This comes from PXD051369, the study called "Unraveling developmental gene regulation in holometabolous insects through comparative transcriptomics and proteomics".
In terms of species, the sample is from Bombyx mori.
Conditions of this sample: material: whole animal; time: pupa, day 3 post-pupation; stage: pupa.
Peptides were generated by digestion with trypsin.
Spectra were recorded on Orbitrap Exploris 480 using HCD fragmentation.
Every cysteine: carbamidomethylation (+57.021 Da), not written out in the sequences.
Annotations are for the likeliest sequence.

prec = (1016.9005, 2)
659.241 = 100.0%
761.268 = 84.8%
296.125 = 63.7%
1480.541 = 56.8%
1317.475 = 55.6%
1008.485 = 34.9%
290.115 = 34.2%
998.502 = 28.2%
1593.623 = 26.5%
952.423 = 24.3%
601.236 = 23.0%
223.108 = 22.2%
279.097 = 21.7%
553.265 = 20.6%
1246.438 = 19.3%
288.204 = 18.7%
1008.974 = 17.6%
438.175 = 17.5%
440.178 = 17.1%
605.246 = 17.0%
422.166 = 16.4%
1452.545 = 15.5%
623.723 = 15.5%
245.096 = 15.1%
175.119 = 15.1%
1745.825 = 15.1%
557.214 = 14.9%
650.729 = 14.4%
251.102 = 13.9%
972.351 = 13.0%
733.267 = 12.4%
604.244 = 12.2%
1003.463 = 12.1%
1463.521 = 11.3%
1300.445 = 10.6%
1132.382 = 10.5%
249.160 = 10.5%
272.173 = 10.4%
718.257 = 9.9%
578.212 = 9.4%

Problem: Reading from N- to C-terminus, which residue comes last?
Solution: Asparagine, N.

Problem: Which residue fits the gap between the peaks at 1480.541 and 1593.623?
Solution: A residue mass of 113.084, that of leucine or isoleucine (L/I), matches the observed gap of 113.082.

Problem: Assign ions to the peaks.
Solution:
internal SY-CO	223.11
internal SY	251.10
y2-NH3	279.10
y2	296.13
y4-H2O	422.17
b4	438.18
y4	440.18
y5	553.27
internal PNCNA	557.21
b5	601.24
b10^2+	623.72
b11-NH3^2+	650.73
b11^2+	659.24
b6	761.27
b10	1246.44
b11-NH3	1300.45
b11	1317.48
a12	1452.55
b12-NH3	1463.52
b12	1480.54
b13	1593.62

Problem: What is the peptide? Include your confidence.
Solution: DANHYCPNCNAYIGSYN
Confidence in the match: 0.99